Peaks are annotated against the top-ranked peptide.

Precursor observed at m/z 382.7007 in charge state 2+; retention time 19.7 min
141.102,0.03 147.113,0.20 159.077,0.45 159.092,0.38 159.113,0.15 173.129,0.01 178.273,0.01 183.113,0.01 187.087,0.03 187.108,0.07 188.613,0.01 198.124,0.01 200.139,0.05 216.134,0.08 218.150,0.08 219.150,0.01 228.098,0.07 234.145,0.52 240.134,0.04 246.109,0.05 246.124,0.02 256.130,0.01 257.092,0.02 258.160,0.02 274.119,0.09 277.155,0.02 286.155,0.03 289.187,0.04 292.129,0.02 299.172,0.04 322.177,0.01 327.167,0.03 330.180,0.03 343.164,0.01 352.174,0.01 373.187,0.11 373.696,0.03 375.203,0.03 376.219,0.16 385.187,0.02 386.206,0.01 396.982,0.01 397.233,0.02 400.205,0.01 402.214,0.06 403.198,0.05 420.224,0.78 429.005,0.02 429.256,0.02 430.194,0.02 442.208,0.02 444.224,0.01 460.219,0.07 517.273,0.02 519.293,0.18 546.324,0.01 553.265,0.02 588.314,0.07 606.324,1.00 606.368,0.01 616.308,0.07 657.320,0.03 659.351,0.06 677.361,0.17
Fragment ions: 606.32 y5+ | 420.22 y3+ | 234.15 y2+ | 159.08 b2+ | 159.09 Imm-W | 147.11 y1+ | 519.29 y4+ | 677.36 y6+ | 159.11 internal-SV-CO | 373.19 internal-SVW | 274.12 internal-WS | 216.13 y2-H2O+ | 460.22 internal-SVWS | 588.31 y5-H2O+ | 187.11 internal-SV | 228.10 b3-H2O+ | 402.21 y3-H2O+ | 659.35 y6-H2O+ | 403.20 y3-NH3+ | 246.11 b3+ | 373.70 p-H2O++ | 330.18 y6-H2O++ | 286.16 internal-VW | 327.17 b4-H2O+ | 246.12 internal-WS-CO | 258.16 internal-VW-CO | 444.22 internal-ASVW
Interpretation: SASVWSK (prob. 99%)
Formula: C34H53N9O11 | Calculated monoisotopic mass: 763.3865 Da | Backbone bonds with an ion: 6 of 6 | Measured neutral mass: 763.387 Da

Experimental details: The study's record names Homo sapiens and Mus musculus. Sample details: genotype: JMJD5 wild type. Protease: trypsin. MS instrument: Orbitrap Fusion Lumos | fragmentation: HCD.